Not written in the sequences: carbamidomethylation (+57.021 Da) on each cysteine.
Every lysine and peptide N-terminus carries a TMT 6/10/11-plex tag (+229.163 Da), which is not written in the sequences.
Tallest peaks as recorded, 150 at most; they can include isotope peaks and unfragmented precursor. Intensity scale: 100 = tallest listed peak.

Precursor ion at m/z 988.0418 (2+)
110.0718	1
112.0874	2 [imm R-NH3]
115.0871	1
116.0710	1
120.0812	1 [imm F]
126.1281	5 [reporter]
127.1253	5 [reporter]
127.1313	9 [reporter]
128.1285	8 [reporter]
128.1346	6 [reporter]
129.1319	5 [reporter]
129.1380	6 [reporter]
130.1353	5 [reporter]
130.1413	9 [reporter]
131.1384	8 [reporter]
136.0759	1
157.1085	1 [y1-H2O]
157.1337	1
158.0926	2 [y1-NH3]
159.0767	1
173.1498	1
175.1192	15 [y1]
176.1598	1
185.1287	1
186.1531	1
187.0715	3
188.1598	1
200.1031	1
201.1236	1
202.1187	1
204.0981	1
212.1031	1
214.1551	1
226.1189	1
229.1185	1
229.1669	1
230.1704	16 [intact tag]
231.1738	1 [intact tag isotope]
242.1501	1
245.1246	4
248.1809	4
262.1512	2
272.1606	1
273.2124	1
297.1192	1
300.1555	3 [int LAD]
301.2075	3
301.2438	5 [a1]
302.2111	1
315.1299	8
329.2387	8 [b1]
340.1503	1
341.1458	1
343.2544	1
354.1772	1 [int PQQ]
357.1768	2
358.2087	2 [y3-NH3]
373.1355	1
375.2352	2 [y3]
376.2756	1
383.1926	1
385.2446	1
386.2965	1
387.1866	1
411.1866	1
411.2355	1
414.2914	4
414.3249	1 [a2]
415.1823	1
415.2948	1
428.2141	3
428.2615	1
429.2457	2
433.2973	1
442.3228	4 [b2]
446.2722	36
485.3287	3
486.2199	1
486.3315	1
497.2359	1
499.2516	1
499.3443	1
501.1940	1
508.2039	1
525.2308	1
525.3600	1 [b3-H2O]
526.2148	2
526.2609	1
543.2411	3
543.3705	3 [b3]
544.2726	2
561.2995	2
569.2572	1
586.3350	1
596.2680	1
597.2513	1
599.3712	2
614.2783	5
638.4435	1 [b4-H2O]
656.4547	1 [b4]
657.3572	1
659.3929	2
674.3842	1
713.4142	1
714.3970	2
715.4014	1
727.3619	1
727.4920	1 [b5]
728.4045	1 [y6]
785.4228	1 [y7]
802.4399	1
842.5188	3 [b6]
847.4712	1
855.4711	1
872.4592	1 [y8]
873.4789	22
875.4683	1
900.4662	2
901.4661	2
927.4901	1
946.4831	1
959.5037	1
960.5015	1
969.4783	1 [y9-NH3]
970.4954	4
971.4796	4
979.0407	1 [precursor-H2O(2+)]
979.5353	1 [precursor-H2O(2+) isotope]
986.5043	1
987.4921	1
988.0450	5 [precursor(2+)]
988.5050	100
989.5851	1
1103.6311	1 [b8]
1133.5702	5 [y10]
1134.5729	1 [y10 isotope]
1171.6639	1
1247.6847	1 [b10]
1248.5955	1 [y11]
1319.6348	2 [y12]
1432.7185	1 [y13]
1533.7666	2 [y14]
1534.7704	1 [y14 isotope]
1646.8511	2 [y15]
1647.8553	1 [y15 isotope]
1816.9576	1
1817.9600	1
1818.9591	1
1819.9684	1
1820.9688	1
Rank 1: VLTLADFNSGPQQTVR 99%
Modifications: only the fixed ones | Calculated monoisotopic mass: 1974.0737 Da | Mass error: -2.4 ppm | Order not shown by the fragments: F7-N8, P11-Q13, T14-V15

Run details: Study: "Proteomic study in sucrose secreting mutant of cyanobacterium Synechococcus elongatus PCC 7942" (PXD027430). Species: Synechococcus elongatus PCC 7942 = FACHB-805. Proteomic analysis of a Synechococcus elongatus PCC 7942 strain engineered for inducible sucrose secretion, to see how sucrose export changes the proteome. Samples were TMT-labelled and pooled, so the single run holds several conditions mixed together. Experimental condition: strain: PCC 7942. The protease here was trypsin. Note that the instrument was Q Exactive HF.